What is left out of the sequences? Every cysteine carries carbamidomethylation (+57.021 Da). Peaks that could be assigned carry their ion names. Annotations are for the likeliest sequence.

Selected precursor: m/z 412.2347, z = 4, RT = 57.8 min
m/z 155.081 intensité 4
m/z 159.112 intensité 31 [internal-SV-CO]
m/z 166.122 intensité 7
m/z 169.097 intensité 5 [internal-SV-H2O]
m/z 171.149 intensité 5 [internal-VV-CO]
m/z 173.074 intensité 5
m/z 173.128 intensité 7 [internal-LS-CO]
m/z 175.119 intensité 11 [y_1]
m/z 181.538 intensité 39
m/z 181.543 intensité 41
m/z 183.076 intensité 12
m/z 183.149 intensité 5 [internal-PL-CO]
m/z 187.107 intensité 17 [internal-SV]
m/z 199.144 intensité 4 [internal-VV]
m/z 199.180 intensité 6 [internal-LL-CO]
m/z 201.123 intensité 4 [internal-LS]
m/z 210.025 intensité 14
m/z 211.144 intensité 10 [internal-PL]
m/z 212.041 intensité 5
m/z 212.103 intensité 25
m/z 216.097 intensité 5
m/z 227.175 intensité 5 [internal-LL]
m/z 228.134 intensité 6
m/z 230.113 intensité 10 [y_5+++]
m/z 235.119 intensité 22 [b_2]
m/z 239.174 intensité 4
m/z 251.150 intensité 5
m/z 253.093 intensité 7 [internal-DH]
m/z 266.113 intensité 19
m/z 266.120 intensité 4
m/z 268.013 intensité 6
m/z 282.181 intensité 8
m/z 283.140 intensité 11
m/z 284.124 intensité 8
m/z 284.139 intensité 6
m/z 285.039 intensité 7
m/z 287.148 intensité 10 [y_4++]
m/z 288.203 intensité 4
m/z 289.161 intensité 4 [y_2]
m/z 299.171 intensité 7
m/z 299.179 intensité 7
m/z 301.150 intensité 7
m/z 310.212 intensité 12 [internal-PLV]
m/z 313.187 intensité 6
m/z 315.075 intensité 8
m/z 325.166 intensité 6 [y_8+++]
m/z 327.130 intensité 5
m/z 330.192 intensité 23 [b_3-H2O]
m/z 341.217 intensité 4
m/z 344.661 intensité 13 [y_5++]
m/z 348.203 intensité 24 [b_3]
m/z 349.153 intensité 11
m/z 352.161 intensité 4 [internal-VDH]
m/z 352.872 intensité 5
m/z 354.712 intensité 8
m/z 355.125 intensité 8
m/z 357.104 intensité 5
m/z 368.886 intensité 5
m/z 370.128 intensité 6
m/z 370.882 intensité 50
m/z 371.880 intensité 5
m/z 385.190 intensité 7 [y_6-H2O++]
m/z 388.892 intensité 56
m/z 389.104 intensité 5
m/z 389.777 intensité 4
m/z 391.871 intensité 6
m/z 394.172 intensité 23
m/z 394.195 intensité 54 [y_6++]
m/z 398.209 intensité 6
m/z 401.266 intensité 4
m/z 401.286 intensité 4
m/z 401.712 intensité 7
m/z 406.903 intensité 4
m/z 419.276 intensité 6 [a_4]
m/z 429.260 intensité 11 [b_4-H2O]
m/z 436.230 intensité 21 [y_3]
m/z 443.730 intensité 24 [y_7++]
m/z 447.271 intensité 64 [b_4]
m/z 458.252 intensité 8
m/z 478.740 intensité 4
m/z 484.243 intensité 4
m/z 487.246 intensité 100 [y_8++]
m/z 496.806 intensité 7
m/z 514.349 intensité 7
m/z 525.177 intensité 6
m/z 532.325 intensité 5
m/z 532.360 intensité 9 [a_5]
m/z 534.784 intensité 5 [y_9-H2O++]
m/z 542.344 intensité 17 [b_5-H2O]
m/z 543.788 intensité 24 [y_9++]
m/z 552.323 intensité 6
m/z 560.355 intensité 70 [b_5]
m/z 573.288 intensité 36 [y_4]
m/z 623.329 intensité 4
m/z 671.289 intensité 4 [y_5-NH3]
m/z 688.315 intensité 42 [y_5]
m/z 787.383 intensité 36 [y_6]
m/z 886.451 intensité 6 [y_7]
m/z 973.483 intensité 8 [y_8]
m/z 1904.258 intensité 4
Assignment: HPLVLLSVVDHFNR
How sure: 99%
Modifications: none
Matched intensity: 58%
Bonds covered: 12 of 13
Source protein: 26S proteasome non-ATPase regulatory subunit 7 (PSMD7, P51665)
Protein positions: 12-25
Protein's organism: Homo sapiens
Peptide ends: one end was not made by the enzyme
Residues the ladder does not order: H1-P2

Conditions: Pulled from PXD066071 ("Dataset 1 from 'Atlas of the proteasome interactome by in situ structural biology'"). This sample is of Homo sapiens origin. In situ photo-crosslinking (SDA, UV) of HCT116 cells with a tagged proteasome subunit, followed by pull-down and crosslinking mass spectrometry to map proteasome interactions. These runs are size-exclusion fractions of enriched crosslinked peptides from the 26S proteasome, measured with a BoxCar method. The protease here was trypsin. MS used: Orbitrap Eclipse.